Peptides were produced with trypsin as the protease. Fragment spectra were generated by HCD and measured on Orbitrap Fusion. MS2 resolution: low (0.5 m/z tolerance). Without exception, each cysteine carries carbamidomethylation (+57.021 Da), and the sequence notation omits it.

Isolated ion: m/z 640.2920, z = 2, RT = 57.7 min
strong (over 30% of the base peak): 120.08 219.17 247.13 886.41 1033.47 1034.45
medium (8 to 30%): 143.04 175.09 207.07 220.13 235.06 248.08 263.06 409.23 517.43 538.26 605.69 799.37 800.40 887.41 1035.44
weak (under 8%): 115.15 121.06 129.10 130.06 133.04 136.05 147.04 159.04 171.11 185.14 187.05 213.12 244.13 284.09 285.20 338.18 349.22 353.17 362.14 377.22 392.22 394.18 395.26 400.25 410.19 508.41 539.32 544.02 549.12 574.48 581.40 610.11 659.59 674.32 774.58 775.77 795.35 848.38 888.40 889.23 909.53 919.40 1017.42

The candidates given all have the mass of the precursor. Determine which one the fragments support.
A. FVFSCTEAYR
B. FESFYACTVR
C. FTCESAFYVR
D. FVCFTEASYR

Choice A, FVFSCTEAYR.

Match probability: 99%
Fragment annotation:
219.17 → a2
247.13 → b2
886.41 → y7
1033.47 → y8
799.37 → y6
175.09 → y1
409.23 → y3
800.40 → y6 iso1
538.26 → y4
517.43 → y8²⁺
400.25 → y6²⁺
338.18 → y2
394.18 → b3
136.05 → immonium Y
392.22 → y3-NH3
410.19 → y3 iso1